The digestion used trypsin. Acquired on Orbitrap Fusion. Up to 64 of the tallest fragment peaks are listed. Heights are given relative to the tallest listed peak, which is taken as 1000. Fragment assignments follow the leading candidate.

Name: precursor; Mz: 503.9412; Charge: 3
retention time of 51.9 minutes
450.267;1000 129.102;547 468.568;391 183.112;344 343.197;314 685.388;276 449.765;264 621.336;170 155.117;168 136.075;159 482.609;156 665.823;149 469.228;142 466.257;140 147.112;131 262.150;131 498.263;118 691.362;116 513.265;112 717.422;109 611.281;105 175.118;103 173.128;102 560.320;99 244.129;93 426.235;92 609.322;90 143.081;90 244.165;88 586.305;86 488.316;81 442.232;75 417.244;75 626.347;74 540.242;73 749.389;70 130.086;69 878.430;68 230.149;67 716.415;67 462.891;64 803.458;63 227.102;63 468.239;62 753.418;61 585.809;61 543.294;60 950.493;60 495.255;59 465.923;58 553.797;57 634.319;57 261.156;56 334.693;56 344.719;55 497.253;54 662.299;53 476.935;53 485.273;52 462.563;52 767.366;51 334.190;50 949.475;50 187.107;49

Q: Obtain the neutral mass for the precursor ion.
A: 1508.802 Da, the result of (m/z minus 1.00728) times 3.

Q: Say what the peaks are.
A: 147.112 [y1], 261.156 [y2], 488.316 [y4], 344.719 [y6++], 803.458 [y7], 950.493 [y8], 553.797 [y10++], 691.362 [y12++], 560.320 [b5], 129.102 [y1-H2O], 130.086 [y1-NH3], 244.129 [y2-NH3], 343.197 [y3-NH3], 609.322 [y11-NH3++], 543.294 [b5-NH3], 482.609 [precursor-CH4SO+++], 498.263 [precursor-NH3+++]

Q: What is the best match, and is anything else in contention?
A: KFQGVM(ox)DSLKVNK
Confidence: very high, 99%

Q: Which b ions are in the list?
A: b5.

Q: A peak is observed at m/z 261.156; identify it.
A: Identity of m/z 261.156: y2 - the last 2 residues (NK), charge 1+.

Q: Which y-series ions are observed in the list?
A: y1, y2, y4, y6, y7, y8, y10 and y12.

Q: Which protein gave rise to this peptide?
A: Large ribosomal subunit protein uL4 (rplD, A0ABV1D9H1, Enterocloster hominis), residues 138 to 150.